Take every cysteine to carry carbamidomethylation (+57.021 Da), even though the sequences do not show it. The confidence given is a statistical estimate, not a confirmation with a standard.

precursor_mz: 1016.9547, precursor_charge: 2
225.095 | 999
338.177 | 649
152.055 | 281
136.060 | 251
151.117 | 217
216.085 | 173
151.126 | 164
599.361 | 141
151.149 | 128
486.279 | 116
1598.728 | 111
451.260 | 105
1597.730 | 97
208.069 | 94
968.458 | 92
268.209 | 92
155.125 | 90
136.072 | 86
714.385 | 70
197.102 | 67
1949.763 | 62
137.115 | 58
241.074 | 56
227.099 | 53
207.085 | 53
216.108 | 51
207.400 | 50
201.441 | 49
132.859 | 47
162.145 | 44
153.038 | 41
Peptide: SHILEDDENS[+79.9663]VDISMLK[+8.0142]
Confidence: 0.99
Runners-up: n/a
Elemental formula: C75[13C]6H134N19[15N]2O35PS | Theoretical neutral mass: 2031.8952 Da | Mass error: -0.2 ppm | Cleavages seen: 8 of 16 | Neutral mass: 2031.895 Da | Order not shown by the fragments: S1-H2, E5-V11, S14-M15
Identified fragments:
137.115  y_1-H2O
155.125  y_1
197.102  a_2
207.085  b_2-H2O
225.095  b_2
268.209  y_2
338.177  b_3
451.260  b_4
486.279  y_4
599.361  y_5
714.385  y_6
1597.730  y_14-H3PO4
1598.728  y_14-H3PO4 13C

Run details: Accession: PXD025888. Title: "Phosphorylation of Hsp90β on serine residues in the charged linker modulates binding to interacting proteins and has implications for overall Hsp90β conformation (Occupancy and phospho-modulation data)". The sample was sourced from Homo sapiens. The instrument used was Orbitrap Fusion.